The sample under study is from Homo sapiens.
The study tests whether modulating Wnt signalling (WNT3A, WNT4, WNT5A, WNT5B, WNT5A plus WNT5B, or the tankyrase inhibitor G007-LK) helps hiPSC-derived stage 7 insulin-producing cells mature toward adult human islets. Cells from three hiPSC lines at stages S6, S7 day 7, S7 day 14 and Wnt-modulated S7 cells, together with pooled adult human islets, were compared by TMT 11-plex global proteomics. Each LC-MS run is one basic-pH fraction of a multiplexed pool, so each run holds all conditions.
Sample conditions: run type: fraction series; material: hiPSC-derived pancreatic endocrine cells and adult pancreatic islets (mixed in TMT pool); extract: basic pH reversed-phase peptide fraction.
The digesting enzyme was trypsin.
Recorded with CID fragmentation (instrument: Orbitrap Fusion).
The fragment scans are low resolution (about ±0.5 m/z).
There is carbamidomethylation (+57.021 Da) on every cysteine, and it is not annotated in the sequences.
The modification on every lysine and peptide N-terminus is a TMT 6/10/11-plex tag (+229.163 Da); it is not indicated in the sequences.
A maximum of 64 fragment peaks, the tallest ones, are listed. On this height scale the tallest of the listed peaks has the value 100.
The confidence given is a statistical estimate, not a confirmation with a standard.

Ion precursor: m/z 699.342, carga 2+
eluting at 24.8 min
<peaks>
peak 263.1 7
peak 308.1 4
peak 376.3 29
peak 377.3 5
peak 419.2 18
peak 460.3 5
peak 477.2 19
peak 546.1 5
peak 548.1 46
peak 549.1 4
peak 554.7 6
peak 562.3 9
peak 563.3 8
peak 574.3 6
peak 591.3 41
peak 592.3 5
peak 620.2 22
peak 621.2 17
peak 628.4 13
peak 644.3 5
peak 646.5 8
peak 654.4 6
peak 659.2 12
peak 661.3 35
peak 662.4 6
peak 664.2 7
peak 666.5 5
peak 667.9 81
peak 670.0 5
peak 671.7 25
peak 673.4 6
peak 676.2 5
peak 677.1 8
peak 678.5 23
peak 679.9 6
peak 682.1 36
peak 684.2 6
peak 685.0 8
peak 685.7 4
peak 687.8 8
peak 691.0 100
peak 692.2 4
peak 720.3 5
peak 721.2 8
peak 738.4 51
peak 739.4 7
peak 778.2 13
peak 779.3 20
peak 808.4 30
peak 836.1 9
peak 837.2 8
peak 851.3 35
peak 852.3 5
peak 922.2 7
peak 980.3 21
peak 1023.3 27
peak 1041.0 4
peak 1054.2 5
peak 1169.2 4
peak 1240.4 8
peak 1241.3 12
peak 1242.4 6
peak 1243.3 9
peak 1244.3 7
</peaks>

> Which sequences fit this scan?
DCDSEWK, strong, 85%; alternatively something unlisted, very weak, 15%

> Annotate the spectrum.
376.3 [y1] | 562.3 [y2] | 778.2 [y4] | 620.2 [b3] | 836.1 [b5] | 673.4 [y3-H2O] | 477.2 [a2] | 377.3 [y1 13C]

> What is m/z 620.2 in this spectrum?
You are looking at b3 at m/z 620.2, which corresponds to the first 3 residues (DCD), charge 1+.

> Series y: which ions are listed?
y1, y2 and y4.

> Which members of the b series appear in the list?
b3 and b5.

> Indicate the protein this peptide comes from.
tRNA wybutosine-synthesizing protein 4 (LCMT2, O60294), residues 395 to 401.